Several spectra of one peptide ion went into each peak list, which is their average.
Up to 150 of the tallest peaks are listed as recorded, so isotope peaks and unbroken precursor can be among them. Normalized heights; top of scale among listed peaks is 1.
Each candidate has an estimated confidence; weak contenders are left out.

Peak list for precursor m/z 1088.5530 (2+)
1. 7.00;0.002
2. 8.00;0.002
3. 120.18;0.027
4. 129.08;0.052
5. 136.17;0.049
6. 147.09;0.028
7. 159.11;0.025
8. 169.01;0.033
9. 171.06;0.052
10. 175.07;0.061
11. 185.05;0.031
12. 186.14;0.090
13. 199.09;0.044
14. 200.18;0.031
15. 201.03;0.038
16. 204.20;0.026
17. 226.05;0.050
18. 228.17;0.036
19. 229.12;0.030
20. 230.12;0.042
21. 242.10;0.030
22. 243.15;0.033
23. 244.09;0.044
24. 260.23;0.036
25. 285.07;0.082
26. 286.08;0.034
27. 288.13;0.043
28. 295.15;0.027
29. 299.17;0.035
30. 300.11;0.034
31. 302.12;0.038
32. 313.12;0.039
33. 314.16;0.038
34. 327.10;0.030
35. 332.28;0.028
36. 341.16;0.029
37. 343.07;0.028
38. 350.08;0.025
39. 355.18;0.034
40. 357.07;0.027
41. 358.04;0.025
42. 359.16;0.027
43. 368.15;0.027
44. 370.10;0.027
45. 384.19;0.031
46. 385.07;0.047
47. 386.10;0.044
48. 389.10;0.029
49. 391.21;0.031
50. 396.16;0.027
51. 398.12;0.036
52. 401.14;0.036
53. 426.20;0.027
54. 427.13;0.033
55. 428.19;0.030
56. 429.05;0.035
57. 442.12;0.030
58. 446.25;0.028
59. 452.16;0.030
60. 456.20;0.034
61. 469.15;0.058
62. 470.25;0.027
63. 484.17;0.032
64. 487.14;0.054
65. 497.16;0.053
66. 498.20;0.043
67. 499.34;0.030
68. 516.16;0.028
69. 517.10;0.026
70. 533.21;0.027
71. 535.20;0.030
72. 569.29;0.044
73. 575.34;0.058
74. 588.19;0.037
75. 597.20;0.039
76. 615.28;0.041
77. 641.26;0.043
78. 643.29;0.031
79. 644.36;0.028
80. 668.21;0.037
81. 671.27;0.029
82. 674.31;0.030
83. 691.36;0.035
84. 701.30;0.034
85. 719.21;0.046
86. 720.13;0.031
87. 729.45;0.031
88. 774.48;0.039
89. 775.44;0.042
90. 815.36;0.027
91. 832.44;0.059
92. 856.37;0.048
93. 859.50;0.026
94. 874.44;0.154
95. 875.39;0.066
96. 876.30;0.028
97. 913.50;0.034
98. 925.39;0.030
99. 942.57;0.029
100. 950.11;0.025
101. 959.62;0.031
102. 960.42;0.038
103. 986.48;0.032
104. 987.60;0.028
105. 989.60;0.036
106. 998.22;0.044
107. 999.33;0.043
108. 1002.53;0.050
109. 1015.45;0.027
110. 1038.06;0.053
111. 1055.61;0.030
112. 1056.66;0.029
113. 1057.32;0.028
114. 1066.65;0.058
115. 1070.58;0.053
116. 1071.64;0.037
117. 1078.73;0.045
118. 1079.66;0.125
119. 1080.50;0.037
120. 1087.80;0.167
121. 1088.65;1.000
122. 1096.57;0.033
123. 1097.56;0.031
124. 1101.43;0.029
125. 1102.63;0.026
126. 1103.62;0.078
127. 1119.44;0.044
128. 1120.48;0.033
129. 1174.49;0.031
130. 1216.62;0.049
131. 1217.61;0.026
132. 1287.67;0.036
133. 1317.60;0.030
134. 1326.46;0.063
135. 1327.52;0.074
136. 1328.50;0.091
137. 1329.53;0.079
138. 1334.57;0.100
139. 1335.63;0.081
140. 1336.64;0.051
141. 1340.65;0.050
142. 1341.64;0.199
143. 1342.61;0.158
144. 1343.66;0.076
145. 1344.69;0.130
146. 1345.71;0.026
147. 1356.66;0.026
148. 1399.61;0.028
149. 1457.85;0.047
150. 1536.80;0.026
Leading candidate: TPQC[+57.0215]TMLGALTKPSDESVLK (0.99)
Modified residues: carbamidomethylation on C4 | Elemental formula: C92H158N24O32S2 | Share of listed intensity explained: 23% | Cleavages seen: 18 of 19
Fragment ions:
129.08,y1-H2O
147.09,y1
171.06,a2
199.09,b2
243.15,y2-NH3
260.23,y2
299.17,a3
327.10,b3
359.16,y3
446.25,y4
469.15,b4-H2O
487.14,b4
575.34,y5
588.19,b5
701.30,b6-H2O
719.21,b6
729.45,y14^2+
815.36,b7-NH3
832.44,b7
874.44,y8
875.39,y8 13C
960.42,b9
989.60,y18^2+
1002.53,y9
1038.06,y19^2+
1079.66,parent-H2O^2+
1103.62,y10
1174.49,b11
1216.62,y11
1217.61,y11 13C
1287.67,y12
1344.69,y13
1345.71,y13 13C
1399.61,b13
1457.85,y14

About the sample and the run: Taxonomy: Zea mays. Fragment ions were generated by HCD. Expect fragment mass errors of up to 0.5 m/z.